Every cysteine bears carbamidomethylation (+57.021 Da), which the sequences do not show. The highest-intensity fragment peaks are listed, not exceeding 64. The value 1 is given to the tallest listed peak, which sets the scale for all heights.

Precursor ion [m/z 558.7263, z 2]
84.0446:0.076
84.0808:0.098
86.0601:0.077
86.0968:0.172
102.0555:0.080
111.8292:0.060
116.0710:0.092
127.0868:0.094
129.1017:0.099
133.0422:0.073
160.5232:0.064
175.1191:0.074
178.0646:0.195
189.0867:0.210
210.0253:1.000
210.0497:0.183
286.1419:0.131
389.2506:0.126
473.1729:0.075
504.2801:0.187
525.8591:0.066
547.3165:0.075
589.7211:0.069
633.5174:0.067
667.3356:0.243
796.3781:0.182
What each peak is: 175.12 [y1+] | 389.25 [y3+] | 504.28 [y4+] | 667.34 [y5+] | 796.38 [y6+] | 133.04 [a1+] | 84.04 [immonium E-H2O] | 86.10 [immonium L/I] | 102.06 [immonium E]
Rank 1: CCEYDTLR (prob. 99%)
Monoisotopic mass: 1115.4376 Da
Error: +0.4 ppm
Bonds covered: 5 of 7
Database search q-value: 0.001
Species: Dictyostelium discoideum
Measured neutral mass: 1115.438 Da
Residues whose order the peaks leave open: T6-L7

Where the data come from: Species sampled: Dictyostelium discoideum. Cells starved 6 h at 50 million cells/mL in phosphate buffer-sorbitol with CaCl2; supernatant cleared by successive centrifugations and 0.22 µm filtration; proteins identified by ESI-LC-MS/MS on a Q Exactive. Experimental condition: material: culture supernatant (secretome); treatment: starvation; time: 6 h; medium: phosphate buffer-sorbitol with 100 µM CaCl2. The digest was prepared with trypsin. The instrument used was Q Exactive.